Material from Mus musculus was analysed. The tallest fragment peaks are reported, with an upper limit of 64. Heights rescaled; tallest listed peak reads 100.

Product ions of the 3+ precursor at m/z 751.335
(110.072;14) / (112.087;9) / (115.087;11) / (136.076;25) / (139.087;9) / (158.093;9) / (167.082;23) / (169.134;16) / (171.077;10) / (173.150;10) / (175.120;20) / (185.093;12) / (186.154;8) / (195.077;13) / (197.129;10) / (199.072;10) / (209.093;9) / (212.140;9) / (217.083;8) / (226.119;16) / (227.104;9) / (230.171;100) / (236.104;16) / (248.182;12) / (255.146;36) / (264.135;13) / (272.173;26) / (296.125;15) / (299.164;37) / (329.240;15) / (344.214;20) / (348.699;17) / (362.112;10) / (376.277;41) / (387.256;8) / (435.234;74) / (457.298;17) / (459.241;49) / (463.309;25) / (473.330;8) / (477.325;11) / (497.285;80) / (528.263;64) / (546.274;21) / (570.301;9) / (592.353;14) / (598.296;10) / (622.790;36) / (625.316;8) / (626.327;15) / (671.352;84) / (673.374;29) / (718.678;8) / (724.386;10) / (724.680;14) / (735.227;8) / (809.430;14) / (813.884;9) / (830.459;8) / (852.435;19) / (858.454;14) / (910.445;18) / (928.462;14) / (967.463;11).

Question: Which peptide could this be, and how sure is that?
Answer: (tmt)-NDS(ph)PVADMEDSREPQPR
Reliability: near certain

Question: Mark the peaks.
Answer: 112.087 -> imm R-NH3; 158.093 -> y(1)-NH3; 175.120 -> y(1); 230.171 -> tag ion; 255.146 -> y(2)-NH3; 272.173 -> y(2); 344.214 -> b(1); 435.234 -> y(7)²⁺; 459.241 -> b(2); 497.285 -> y(4); 528.263 -> b(3)-H3PO4; 622.790 -> y(10)²⁺; 625.316 -> b(4)-H3PO4; 626.327 -> y(5); 718.678 -> p-H3PO4³⁺; 724.386 -> b(5)-H3PO4; 813.884 -> y(14)²⁺; 852.435 -> y(7)-NH3; 910.445 -> b(7)-H3PO4; 967.463 -> y(8)-NH3